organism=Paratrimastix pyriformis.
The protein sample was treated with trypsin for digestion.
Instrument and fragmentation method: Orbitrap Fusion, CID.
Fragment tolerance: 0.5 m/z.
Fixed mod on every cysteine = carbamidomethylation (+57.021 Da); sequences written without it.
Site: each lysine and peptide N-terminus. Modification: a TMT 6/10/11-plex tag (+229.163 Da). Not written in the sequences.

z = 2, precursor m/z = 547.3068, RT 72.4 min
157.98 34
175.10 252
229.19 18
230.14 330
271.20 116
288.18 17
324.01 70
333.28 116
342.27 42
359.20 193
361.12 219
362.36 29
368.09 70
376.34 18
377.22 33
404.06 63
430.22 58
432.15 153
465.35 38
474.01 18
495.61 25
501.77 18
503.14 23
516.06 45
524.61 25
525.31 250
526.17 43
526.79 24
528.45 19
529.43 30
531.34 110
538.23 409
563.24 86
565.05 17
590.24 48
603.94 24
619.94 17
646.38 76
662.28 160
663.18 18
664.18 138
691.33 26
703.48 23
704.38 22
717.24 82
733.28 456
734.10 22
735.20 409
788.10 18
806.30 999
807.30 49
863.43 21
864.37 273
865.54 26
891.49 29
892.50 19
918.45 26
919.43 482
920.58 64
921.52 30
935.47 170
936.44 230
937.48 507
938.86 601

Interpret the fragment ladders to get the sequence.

Taking the precursor at m/z 547.3068 with its charge of 2+, we get a neutral mass of 1092.599 Da.

Take water plus a proton (19.018) as the start and read the y series from the C-terminus:
y1 175.10: +156.08 = R
y2 288.18: +113.08 = L/I
y3 359.20: +71.02 = A
y4 430.22: +71.02 = A
y5 531.34: +101.12 = T
y6 662.28: +130.94 = M
y7 733.28: +71.00 = A
Last y ion to whole peptide (MH+): 360.33 = M with the terminal +229.16

b series, read from the N-terminus, beginning at a proton (1.007):
b1 361.12: +360.11 = M with the terminal +229.16
b2 432.15: +71.03 = A
b3 563.24: +131.09 = M
b4 664.18: +100.94 = T
b5 735.20: +71.02 = A
b6 806.30: +71.10 = A
b7 919.43: +113.13 = L/I
Final b -> MH+ less water: 156.17 = R

The sequence assigned to this spectrum is MAMTAAIR, and its computed mass is 1092.599 Da. The ladders do not distinguish L from I.

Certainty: 99%
Assignments: 175.10 [y1], 288.18 [y2], 359.20 [y3], 430.22 [y4], 531.34 [y5], 662.28 [y6], 733.28 [y7], 361.12 [b1], 432.15 [b2], 563.24 [b3], 664.18 [b4], 735.20 [b5], 806.30 [b6], 919.43 [b7], 157.98 [y1-NH3], 646.38 [b4-H2O], 717.24 [b5-H2O], 333.28 [a1], 891.49 [a7], 538.23 [precursor-H2O^2+], 663.18 [y6 isotope], 734.10 [y7 isotope], 807.30 [b6 isotope], 920.58 [b7 isotope]